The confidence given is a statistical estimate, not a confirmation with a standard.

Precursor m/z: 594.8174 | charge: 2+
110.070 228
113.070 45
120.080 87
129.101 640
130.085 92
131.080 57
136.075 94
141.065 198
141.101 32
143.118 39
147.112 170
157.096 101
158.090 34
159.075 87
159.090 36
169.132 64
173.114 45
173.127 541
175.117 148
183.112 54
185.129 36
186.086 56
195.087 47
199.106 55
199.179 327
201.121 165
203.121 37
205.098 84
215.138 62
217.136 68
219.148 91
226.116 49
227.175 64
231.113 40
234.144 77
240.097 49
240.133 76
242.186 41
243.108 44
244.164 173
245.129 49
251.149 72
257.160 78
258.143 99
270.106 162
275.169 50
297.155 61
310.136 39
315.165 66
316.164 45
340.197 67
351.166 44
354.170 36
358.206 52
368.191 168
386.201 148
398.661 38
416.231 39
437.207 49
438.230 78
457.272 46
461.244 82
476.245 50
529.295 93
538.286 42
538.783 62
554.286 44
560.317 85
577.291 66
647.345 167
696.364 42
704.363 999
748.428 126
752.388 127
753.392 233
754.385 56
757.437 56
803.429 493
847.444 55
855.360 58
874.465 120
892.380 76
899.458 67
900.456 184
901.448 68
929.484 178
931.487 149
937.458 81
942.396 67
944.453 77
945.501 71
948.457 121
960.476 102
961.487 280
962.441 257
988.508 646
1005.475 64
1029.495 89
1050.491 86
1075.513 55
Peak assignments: y1 at 175.117, y5 at 461.244, y6 at 560.317, y7 at 647.345, y8 at 704.363, y9 at 803.429, y10 at 874.465, y11 at 931.487, y12 at 988.508, b2 at 201.121, b3 at 258.143, b4 at 315.165, b5 at 386.201, y1-NH3 at 158.090, b2-H2O at 183.112, b3-H2O at 240.133, b4-H2O at 297.155, b5-H2O at 368.191, a2 at 173.127, a5 at 358.206, int GGA at 186.086
Candidate: SLGGAVGSVASGAR
Est. probability: 99%
Elemental formula: C48H85N17O18 | Monoisotopic mass: 1187.6258 Da | Intensity explained: 38% | Bonds covered: 9 of 13 | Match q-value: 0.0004 | Source protein: E3 ubiquitin-protein ligase ZNRF2 (ZNRF2, Q8NHG8) | Position in protein: 82-95 | Precursor neutral mass: 1187.620 Da | Residues whose order the peaks leave open: S1-L2, A10-A13

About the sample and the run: Sample from Homo sapiens. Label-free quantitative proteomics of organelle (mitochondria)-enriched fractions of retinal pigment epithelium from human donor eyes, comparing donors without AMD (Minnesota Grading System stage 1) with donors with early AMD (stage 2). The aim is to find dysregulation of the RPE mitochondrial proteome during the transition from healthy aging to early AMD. Sample conditions: material: retinal pigment epithelium, organelle-enriched fraction; clinical group: early AMD (Minnesota Grading System stage 2). Protease for the digest: trypsin. Measured on Orbitrap Fusion Lumos.